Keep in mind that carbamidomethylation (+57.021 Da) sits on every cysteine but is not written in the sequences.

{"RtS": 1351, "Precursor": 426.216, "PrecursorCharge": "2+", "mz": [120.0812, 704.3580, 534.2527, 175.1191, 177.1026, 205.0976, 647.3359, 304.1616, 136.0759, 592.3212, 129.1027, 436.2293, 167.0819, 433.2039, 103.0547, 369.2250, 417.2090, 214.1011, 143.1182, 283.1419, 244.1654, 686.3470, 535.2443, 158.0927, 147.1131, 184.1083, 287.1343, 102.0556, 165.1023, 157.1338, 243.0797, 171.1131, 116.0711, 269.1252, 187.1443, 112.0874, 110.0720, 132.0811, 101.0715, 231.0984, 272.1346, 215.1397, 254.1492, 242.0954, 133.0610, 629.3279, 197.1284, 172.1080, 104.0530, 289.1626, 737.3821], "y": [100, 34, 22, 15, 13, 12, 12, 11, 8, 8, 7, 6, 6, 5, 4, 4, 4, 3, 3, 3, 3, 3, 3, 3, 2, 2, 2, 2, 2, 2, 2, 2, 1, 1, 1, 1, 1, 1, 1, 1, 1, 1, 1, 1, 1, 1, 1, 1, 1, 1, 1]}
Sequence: FGLTEER [high, 99%]
Chemical formula: C37H58N10O13
Cleavages seen: 6 of 6
Stretches of unproven order: none
Fragment annotation: 102.06 E immonium | 112.09 R-NH3 immonium | 120.08 F immonium | 143.12 int. GL-CO | 158.09 y1-NH3 | 171.11 int. GL | 175.12 y1 | 177.10 a2 | 187.14 int. LT-CO | 197.13 int. LT-H2O | 205.10 b2 | 215.14 int. LT | 231.10 int. TE | 287.13 y2-NH3 | 304.16 y2 | 417.21 precursor-H2O^2 | 433.20 y3 | 534.25 y4 | 629.33 y5-H2O | 647.34 y5 | 686.35 y6-H2O | 704.36 y6

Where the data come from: The digestion used trypsin. Acquired on Q Exactive HF with HCD.